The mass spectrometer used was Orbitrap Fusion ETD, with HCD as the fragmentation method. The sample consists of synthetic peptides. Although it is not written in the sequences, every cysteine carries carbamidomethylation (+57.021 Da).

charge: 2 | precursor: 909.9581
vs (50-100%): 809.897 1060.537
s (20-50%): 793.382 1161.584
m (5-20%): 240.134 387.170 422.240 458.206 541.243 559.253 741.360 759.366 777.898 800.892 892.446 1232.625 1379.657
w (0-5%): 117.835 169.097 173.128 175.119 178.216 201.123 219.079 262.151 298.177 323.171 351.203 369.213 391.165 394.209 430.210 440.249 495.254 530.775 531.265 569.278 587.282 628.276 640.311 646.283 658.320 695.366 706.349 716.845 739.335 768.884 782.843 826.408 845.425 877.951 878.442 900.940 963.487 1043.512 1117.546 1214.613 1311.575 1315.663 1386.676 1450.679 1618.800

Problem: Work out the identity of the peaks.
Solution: 1060.54 is y11; 809.90 is y17^2; 1161.58 is y12; 793.38 is y8; 1232.63 is y13; 800.89 is y17-H2O^2; 559.25 is internal PAAM[+15.9949]AT; 387.17 is internal PAAM[+15.9949]; 777.90 is y17-CH4SO^2; 1379.66 is y14; 458.21 is internal PAAM[+15.9949]A; 240.13 is internal PAA; 759.37 is b8; 892.45 is y9; 741.36 is b8-H2O; 422.24 is b5-H2O; 1450.68 is y15; 569.28 is b6-H2O; 706.35 is y7; 877.95 is precursor-CH4SO^2; 169.10 is internal PA; 587.28 is b6; 1315.66 is y14-CH4SO; 640.31 is b7-H2O; 440.25 is b5; 716.85 is y15-H2O^2; 900.94 is precursor-H2O^2; 262.15 is y2; 658.32 is b7; 351.20 is b4-H2O; 173.13 is a2; 963.49 is y10; 1043.51 is y11-NH3; 219.08 is internal AM[+15.9949]; 530.78 is y11^2; 201.12 is b2; 298.18 is b3; 878.44 is precursor-CH4SO^2 13C; 391.17 is internal AM[+15.9949]AT; 1214.61 is y13-H2O; 369.21 is b4; 175.12 is y1; 695.37 is b8-CH4SO; 1618.80 is y17

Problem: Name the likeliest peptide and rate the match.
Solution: SLPAAM[+15.9949]ATPAVSGSNSVSR
Estimated probability: 0.99

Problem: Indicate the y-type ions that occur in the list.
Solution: y1, y2, y7, y8, y9, y10, y11, y12, y13, y14, y15 and y17.

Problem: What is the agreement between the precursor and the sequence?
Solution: m/z calculated: 909.9544. Resulting error: +4.1 ppm.